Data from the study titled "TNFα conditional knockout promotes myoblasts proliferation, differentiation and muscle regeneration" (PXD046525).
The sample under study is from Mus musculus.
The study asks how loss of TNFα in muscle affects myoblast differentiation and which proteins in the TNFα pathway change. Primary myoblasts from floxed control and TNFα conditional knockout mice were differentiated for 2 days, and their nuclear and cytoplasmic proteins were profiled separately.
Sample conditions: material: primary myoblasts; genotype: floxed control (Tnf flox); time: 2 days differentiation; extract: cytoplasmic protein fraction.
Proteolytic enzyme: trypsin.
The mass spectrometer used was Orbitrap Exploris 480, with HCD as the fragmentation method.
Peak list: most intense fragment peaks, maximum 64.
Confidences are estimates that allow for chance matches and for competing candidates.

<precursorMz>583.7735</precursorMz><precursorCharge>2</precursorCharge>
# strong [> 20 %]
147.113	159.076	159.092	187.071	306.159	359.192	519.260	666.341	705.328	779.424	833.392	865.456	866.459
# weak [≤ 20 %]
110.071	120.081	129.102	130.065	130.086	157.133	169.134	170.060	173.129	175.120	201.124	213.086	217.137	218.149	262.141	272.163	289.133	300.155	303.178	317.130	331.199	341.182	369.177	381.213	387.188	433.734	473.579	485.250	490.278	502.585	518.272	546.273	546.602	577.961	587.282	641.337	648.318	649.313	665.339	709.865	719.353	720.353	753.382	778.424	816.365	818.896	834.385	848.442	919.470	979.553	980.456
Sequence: WFQWSEQR (prob. 99%)
PTMs: none; Elemental formula: C55H71N15O14; Calculated mass: 1165.5305 Da; Cleavages seen: 6 of 7; Precursor neutral mass: 1165.532 Da; Specificity: one end was not made by the enzyme; Residues whose order the peaks leave open: S5-E6
Explained peaks:
  120.08 immonium F
  159.09 immonium W
  175.12 y1
  303.18 y2
  306.16 a2
  519.26 y4
  705.33 y5
  816.37 y6-NH3
  833.39 y6
  980.46 y7